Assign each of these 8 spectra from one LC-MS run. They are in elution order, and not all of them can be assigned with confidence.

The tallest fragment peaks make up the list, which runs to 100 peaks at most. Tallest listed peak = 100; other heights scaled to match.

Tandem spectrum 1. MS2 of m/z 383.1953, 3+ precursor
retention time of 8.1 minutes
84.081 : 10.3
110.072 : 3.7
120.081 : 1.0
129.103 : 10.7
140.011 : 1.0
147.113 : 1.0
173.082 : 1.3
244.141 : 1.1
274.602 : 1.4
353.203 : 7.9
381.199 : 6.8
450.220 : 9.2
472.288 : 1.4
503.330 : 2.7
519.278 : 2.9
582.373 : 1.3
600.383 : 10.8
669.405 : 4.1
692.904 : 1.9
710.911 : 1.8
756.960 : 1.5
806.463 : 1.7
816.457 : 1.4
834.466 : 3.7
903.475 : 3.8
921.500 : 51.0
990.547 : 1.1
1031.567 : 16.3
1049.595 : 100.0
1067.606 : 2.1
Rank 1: none found

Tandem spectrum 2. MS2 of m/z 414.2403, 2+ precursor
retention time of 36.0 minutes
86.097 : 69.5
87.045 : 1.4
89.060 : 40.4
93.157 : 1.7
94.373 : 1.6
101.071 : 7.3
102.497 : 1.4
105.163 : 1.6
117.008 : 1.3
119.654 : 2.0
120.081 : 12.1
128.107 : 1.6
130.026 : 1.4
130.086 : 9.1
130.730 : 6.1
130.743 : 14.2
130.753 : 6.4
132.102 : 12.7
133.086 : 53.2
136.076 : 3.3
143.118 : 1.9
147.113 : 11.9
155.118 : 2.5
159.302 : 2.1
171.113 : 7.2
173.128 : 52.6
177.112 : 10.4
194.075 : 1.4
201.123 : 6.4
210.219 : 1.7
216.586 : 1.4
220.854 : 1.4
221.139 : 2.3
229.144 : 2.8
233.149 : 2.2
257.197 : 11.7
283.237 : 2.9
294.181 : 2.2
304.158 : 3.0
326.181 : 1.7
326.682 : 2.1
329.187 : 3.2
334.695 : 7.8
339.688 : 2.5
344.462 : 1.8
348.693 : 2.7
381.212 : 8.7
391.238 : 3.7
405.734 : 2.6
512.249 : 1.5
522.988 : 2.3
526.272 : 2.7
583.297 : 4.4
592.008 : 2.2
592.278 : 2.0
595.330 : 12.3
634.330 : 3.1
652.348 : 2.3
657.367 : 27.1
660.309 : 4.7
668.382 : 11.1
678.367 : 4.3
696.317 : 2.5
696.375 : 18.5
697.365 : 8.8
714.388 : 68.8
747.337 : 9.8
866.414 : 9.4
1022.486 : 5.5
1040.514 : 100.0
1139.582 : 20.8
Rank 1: no confident match

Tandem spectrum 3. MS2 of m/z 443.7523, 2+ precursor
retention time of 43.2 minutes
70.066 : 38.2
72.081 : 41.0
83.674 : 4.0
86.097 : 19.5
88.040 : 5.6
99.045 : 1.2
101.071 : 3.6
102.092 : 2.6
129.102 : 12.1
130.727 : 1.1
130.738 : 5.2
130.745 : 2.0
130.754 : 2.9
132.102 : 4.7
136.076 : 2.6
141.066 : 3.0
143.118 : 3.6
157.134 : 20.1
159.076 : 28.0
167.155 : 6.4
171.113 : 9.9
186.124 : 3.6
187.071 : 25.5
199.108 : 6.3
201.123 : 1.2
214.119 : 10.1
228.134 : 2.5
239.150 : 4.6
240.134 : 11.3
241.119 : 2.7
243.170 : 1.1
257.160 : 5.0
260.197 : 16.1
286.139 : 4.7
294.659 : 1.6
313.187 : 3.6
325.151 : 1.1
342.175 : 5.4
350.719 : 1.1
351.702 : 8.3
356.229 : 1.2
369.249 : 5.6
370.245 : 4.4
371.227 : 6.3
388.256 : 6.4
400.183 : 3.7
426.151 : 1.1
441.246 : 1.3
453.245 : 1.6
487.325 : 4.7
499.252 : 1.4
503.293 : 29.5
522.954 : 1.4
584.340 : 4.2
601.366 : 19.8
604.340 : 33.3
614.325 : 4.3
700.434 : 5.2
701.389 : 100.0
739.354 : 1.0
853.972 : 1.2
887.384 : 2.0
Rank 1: DAVNVQKI
Conf.: 98%
Runners-up: none
Peak annotations: y1 = 132.102; y2 = 260.197; y3 = 388.256; y4 = 487.325; y5 = 601.366; y6 = 700.434; y6^2 = 350.719; b2 = 187.071; b3 = 286.139; b4 = 400.183; b5 = 499.252; y2-NH3 = 243.170; y3-H2O = 370.245; y3-NH3 = 371.227; y5-NH3 = 584.340; a1 = 88.040; a2 = 159.076; internal-VNV = 313.187; internal-NVQ = 342.175; internal-VQK = 356.229; internal-VNVQ = 441.246; immonium V = 72.081; immonium L/I = 86.097; immonium Q = 101.071

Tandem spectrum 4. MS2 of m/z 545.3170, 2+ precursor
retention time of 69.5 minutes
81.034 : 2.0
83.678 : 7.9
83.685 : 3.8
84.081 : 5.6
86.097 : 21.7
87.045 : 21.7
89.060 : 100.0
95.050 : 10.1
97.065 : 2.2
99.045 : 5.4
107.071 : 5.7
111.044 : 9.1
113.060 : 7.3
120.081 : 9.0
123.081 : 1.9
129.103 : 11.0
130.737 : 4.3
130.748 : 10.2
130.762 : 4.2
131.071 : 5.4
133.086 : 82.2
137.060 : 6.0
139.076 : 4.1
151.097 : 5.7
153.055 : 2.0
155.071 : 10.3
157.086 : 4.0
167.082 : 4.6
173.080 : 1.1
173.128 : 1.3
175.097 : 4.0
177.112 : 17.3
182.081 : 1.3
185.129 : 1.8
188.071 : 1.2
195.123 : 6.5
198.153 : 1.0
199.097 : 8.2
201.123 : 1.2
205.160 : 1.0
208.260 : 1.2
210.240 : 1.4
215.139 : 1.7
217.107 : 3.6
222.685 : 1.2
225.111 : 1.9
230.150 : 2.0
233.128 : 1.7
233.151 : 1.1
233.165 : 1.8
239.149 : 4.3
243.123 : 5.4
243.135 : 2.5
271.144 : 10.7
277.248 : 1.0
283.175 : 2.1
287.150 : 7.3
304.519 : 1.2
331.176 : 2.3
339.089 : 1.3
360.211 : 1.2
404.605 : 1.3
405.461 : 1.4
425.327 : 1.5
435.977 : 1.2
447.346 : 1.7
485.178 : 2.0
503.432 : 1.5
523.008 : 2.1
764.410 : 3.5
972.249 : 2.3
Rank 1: no confident match

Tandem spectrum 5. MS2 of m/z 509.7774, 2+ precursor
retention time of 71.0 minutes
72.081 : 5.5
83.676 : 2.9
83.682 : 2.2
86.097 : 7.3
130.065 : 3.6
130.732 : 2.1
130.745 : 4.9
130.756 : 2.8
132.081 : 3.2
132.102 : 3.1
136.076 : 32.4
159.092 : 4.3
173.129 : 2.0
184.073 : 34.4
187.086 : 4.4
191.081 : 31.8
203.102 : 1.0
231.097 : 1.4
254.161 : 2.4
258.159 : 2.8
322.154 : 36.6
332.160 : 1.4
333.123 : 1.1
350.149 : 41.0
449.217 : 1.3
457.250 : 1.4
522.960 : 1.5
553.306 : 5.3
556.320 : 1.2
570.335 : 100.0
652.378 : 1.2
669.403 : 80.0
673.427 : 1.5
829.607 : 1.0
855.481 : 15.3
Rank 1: YWVPRNAL
Conf.: 90%
Runners-up: none
Peak annotations: y1 = 132.102; y5 = 570.335; y6 = 669.403; y7 = 855.481; b2 = 350.149; b3 = 449.217; y5-NH3 = 553.306; y6-NH3 = 652.378; a2 = 322.154; internal-PR = 254.161; immonium V = 72.081; immonium L/I = 86.097; immonium Y = 136.076; immonium W = 159.092

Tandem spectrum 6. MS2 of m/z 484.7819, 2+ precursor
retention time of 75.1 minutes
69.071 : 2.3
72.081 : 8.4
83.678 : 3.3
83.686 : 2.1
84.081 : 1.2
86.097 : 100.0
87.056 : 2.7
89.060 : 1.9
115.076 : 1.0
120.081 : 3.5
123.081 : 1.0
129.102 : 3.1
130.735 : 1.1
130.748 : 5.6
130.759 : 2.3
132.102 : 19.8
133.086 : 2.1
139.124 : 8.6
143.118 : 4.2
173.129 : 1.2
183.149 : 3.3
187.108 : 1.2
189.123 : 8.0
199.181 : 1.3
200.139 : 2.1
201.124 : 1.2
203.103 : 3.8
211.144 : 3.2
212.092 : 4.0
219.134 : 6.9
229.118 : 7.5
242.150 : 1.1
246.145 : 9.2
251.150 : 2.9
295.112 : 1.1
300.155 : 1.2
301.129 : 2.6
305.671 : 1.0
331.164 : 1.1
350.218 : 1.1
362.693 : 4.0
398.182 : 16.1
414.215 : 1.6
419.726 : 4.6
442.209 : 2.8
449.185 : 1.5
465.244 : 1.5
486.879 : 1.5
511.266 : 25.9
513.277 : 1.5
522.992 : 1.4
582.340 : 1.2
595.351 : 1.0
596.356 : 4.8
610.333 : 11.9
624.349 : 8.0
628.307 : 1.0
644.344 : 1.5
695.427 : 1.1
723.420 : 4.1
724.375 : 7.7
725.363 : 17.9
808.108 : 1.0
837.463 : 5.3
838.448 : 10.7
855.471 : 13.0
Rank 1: IPYHIVNI
Conf.: 98%
Runners-up: none
Peak annotations: y1 = 132.102; y2 = 246.145; y5 = 595.351; y7 = 855.471; b2 = 211.144; b4 = 511.266; b5 = 624.349; b6 = 723.420; b7 = 837.463; y2-NH3 = 229.118; y7-NH3 = 838.448; y7-NH3^2 = 419.726; a2 = 183.149; a5 = 596.356; a6 = 695.427; internal-HI = 251.150; internal-YH = 301.129; internal-HIV = 350.218; internal-PYH = 398.182; internal-YHI = 414.215; internal-PYHIV = 610.333; internal-PYHIVN = 724.375; immonium V = 72.081; immonium L/I = 86.097; immonium N = 87.056

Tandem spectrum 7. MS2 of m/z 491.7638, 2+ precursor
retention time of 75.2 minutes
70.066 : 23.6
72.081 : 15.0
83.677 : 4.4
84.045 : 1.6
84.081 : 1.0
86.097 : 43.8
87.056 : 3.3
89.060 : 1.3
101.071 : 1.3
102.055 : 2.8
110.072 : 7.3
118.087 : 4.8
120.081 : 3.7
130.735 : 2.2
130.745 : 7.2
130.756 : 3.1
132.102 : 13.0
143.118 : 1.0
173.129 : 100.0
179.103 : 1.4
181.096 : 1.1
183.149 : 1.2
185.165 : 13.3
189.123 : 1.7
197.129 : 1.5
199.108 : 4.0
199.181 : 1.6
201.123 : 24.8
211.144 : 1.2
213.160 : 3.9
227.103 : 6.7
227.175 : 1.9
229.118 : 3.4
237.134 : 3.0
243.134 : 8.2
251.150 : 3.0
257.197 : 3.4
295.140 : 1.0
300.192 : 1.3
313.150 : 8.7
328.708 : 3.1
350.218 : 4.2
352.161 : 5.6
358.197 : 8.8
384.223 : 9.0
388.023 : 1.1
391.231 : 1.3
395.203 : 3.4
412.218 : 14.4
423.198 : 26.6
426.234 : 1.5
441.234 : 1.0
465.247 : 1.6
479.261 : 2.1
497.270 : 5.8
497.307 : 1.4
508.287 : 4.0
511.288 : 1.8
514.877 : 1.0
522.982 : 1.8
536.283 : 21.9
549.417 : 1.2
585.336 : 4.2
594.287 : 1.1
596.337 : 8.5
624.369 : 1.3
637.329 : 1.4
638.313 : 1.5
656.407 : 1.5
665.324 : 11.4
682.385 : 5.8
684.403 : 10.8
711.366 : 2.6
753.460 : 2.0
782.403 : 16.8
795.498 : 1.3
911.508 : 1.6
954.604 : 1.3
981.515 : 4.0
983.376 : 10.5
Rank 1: SLADVHIEV
Conf.: 95%
Runners-up: none
Peak annotations: y1 = 118.087; y4 = 497.270; y5 = 596.337; y6 = 711.366; y7 = 782.403; b2 = 201.123; y2-H2O = 229.118; y4-H2O = 479.261; a2 = 173.129; internal-VH = 237.134; internal-IE = 243.134; internal-HI = 251.150; internal-VHI = 350.218; internal-DVH = 352.161; internal-ADVH = 423.198; internal-DVHI = 465.247; immonium V = 72.081; immonium E-H2O = 84.045; immonium L/I = 86.097; immonium E = 102.055; immonium H = 110.072

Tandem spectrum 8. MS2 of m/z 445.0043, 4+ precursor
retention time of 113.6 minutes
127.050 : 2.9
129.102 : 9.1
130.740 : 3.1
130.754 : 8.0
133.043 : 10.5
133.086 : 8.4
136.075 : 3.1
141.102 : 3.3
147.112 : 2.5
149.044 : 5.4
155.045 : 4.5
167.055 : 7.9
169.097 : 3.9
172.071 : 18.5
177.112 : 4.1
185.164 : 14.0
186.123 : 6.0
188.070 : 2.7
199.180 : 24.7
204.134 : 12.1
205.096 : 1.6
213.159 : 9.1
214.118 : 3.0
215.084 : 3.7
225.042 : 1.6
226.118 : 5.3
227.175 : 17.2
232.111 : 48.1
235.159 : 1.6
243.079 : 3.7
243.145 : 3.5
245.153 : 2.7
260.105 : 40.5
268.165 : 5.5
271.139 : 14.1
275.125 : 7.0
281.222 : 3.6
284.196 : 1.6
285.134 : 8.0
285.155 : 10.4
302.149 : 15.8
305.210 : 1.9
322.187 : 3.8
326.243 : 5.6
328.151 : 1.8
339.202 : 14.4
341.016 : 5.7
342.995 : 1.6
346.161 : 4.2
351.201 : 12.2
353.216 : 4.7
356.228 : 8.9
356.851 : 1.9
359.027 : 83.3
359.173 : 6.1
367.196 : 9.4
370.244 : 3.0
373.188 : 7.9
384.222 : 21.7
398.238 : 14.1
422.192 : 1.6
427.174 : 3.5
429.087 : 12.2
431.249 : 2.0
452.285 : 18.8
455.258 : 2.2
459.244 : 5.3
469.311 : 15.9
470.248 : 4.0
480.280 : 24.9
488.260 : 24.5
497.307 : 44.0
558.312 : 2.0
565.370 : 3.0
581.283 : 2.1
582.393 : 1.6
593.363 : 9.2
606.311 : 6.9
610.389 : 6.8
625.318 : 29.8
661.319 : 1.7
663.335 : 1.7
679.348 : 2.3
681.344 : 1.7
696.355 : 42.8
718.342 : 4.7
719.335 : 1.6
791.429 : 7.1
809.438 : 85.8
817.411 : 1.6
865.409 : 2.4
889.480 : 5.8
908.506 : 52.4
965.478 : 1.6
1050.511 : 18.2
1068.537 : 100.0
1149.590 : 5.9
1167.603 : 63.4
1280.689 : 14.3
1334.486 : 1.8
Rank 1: no confident match

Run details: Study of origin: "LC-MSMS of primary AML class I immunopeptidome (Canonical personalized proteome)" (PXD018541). Sample from Homo sapiens. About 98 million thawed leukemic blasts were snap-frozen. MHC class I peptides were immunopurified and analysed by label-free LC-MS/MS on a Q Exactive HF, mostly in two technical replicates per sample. Conditions of this sample: material: leukemic blasts; clinical group: acute myeloid leukemia; extract: MHC class I peptides. No protease was added before measurement. MS/MS acquired on Q Exactive HF.